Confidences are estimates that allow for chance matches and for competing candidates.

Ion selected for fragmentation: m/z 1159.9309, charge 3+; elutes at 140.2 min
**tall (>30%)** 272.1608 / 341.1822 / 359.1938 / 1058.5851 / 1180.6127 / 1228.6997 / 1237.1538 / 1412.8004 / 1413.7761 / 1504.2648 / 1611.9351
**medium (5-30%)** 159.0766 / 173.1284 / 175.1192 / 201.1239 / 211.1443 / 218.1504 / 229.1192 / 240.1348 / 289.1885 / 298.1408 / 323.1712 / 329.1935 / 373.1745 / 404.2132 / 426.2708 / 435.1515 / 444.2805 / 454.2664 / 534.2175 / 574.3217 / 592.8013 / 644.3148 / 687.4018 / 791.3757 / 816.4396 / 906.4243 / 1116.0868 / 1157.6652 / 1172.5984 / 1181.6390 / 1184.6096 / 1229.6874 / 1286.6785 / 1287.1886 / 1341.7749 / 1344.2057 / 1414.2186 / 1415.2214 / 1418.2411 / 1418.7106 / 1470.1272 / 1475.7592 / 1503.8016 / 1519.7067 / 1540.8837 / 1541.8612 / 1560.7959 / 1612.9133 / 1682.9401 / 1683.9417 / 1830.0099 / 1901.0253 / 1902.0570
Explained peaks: 218.15 y2 | 289.19 y3 | 404.21 y4 | 574.32 y6 | 687.40 y7 | 816.44 y8 | 1058.59 y10 | 1157.67 y11 | 1228.70 y12 | 1341.77 y13 | 1412.80 y14 | 1540.88 y15 | 1611.94 y16 | 1682.94 y17 | 1830.01 y18 | 1901.03 y19 | 1116.09 y22(2+) | 1180.61 y23(2+) | 1237.15 y24(2+) | 1286.68 y25(2+) | 1344.21 y26(2+) | 159.08 b2 | 272.16 b3 | 359.19 b4 | 644.31 b7 | 906.42 b9 | 201.12 y2-NH3 | 341.18 b4-H2O | 454.27 b5-H2O | 229.12 LD internal | 373.17 SIGD internal | 435.15 GDFD internal | 1287.19 y25(2+)+i | 1683.94 y17+i
Candidate: TGLSIGDFDVIESNEAFAAQALAVNKELGLDAAK (firm)
Modified residues: none
Theoretical neutral mass: 3476.7675 Da
Precursor error: +1.0 ppm
Explained intensity: 61%
Cleavages seen: 25 of 33
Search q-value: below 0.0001
Source protein: Beta-ketothiolase (bktB, Q5LWU3)
Species: Ruegeria pomeroyi
Precursor neutral mass: 3476.771 Da
Residues whose order the peaks leave open: T1-G2, I5-D7, S13-E15, N25-K26, G29-L30, A33-K34

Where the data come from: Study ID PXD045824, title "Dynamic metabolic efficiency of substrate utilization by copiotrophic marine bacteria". The study's record names Alteromonas macleodii and Ruegeria pomeroyi DSS-3. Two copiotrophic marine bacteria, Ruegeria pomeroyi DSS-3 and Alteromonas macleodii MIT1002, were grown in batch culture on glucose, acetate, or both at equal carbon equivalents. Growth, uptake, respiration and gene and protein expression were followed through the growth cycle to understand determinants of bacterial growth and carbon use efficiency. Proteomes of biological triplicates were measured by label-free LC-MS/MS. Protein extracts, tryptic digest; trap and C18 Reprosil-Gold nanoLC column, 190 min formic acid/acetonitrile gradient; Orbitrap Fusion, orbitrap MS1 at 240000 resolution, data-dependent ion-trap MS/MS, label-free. Sample details: strain: DSS-3; material: cells; medium: glucose + acetate. For digestion, trypsin was used. MS used: Orbitrap Fusion.